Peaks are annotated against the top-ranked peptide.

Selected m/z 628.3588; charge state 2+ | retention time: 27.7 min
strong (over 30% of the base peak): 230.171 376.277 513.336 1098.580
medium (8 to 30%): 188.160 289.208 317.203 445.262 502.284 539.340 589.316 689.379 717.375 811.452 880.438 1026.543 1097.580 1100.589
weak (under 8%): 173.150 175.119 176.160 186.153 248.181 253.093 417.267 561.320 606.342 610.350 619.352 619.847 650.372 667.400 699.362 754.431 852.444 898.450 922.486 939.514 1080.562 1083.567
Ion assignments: y1 +K[TMT6plex] (376.277) | y2 +Y (539.340) | y3 +Q (667.400) | y4 +S (754.431) | y5 +G (811.452) | y6 +Q (939.514) | b1 +[TMT6plex]-S (317.203) | b2 +Q (445.262) | b3 +G (502.284) | b4 +S (589.316) | b5 +Q (717.375) | b6 +Y (880.438) | y3-NH3 (650.372) | y6-NH3 (922.486) | b5-H2O (699.362) | a1 (289.208) | a2 (417.267) | a4 (561.320) | a5 (689.379) | a6 (852.444) | p-H2O++ (619.352) | p-NH3++ (619.847) | whole tag (230.171)
Leading candidate: [TMT6plex]-SQGSQYK[TMT6plex] 75%

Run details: The sample was sourced from Mus musculus. Recorded for this sample: material: spinal cord, Triton X-100 insoluble fraction; extract: 0.5% Triton X-100 insoluble fraction. Peptides were generated by digestion with trypsin. The mass spectrometer used for acquisition was Orbitrap Fusion Lumos.